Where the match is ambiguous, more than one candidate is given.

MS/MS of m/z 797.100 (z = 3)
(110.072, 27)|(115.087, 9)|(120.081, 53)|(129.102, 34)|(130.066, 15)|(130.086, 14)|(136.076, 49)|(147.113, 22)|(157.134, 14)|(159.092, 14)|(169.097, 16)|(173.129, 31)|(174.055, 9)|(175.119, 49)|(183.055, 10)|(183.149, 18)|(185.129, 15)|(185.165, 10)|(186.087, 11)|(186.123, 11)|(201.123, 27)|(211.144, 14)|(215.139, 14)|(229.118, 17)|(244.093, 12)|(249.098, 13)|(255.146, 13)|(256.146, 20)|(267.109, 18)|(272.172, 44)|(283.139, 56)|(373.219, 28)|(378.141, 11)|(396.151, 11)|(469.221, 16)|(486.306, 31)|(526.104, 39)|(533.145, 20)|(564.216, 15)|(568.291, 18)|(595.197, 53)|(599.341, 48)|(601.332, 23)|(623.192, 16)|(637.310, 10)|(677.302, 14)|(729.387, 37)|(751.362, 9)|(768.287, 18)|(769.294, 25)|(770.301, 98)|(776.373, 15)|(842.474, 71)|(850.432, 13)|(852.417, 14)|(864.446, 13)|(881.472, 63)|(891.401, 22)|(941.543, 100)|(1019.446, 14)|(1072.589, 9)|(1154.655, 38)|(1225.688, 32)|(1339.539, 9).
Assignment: KEVELPANPWANVVLQDLTPR
Chance of being right: 0.99
Protein: Isoleucine--tRNA ligase, cytoplasmic (LOC118274277, A0A2H1W1Y2)
Neutral mass: 2388.278 Da
Order not fixed by the main ion series: K1-L5, P6-N8, P9-W10, N12-V13
Fragment matches:
imm. W: 159.092
y1: 175.119
y2-NH3: 255.146
y2: 272.172
int. PAN: 283.139
y3: 373.219
int. ANPW: 469.221
y4: 486.306
int. PWANV: 568.291
b5: 599.341
y5: 601.332
int. PANPWA: 637.310
y6: 729.387
y7: 842.474
b8-NH3: 864.446
b8: 881.472
y8: 941.543
y10: 1154.655
y11: 1225.688

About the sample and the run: The study covers Spodoptera frugiperda and Trichoplusia ni. Experimental condition: strain: Sf21; material: cells; extract: tryptic peptides, high pH reversed-phase prefractionated; method: MaxQuant Andromeda peak list, HCD FTMS. Digested with trypsin. Charge deconvolution was applied to those fragments whose charge was readable.